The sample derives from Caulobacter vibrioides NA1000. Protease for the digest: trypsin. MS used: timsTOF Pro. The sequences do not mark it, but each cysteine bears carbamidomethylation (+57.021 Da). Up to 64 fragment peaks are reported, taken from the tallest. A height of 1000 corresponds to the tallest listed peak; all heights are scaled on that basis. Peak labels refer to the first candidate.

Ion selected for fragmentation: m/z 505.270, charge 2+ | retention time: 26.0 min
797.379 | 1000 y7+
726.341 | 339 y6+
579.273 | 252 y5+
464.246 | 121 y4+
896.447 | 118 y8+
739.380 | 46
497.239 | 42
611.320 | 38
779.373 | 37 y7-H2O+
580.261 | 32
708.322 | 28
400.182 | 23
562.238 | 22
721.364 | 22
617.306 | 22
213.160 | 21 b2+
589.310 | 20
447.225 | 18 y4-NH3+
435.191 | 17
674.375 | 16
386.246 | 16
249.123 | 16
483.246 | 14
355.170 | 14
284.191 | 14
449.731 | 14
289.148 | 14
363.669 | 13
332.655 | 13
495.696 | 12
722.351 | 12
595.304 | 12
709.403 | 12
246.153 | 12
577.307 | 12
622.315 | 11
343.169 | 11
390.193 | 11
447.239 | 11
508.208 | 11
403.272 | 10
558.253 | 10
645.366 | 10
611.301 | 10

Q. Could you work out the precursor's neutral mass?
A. From (m/z − 1.00728) × 2 we get 1008.525 Da.

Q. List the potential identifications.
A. LVAFDTTSR, high

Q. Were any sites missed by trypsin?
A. It has none.